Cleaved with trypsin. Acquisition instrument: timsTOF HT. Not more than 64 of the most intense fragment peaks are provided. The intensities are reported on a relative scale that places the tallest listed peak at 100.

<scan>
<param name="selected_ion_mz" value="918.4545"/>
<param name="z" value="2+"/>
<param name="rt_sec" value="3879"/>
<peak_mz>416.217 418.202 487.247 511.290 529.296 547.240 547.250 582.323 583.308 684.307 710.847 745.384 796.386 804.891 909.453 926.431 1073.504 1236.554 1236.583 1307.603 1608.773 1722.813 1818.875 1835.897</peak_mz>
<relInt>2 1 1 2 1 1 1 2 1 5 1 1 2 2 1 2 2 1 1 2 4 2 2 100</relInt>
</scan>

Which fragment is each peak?
418.202 y3 +ENR, 547.250 y4 +E, 684.307 y5 +H, 926.431 y7 +EI, 1073.504 y8 +F, 1236.554 y9 +Y, 1307.603 y10 +A, 710.847 y11++ +L, 1608.773 y13 +TS, 804.891 y13++, 1722.813 y14 +N, 416.217 b4, 529.296 b5 +L, 796.386 y13-NH3++, 511.290 b5-H2O, 582.323 b6-H2O, 583.308 b6-NH3, 745.384 b7-H2O, 909.453 precursor-H2O++, 1835.897 precursor

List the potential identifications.
LNTSLAYFEIHEENR, 0.99

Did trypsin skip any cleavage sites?
The peptide contains none.

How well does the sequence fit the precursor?
The error is +5.2 ppm, given a calculated m/z of 918.4498.

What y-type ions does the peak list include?
y3, y4, y5, y7, y8, y9, y10, y11, y13 and y14.

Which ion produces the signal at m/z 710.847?
m/z 710.847 corresponds to y11++, i.e. the last 11 residues (LAYFEIHEENR), charge 2+.